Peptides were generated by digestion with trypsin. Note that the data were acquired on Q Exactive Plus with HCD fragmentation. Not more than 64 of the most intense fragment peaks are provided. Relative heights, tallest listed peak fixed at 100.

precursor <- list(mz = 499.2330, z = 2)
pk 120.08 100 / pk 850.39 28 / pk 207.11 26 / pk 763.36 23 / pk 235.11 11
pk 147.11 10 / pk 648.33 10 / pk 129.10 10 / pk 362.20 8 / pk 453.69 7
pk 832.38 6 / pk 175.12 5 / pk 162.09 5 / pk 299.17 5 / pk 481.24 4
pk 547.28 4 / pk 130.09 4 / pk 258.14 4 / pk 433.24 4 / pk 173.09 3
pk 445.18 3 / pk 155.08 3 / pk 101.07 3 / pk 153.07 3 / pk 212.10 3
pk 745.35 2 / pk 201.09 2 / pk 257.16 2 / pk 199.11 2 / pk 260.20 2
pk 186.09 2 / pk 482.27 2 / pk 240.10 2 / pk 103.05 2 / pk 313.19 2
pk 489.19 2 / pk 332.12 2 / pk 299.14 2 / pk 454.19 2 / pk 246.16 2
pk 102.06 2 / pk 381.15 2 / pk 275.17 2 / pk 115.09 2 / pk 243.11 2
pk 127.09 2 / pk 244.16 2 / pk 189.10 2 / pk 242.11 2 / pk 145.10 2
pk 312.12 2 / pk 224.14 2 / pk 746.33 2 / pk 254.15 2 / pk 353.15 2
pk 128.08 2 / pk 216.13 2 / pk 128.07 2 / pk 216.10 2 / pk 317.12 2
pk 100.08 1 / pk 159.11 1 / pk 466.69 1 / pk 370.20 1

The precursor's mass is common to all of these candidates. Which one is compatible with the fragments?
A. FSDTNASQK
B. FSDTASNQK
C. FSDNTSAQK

(A)
Matched b and y ions stand at 9 for A, 7 for B and 7 for C.

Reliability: 99%
Identified fragments: 120.08 = immonium F, 850.39 = y8, 207.11 = a2, 763.36 = y7, 235.11 = b2, 147.11 = y1, 648.33 = y6, 129.10 = y1-H2O, 362.20 = y3, 832.38 = y8-H2O, 547.28 = y5, 130.09 = y1-NH3, 258.14 = y2-NH3, 433.24 = y4, 101.07 = immonium Q, 745.35 = y7-H2O, 257.16 = y2-H2O, 186.09 = NA internal, 332.12 = b3-H2O, 275.17 = y2, 746.33 = y7-NH3, 216.10 = TN internal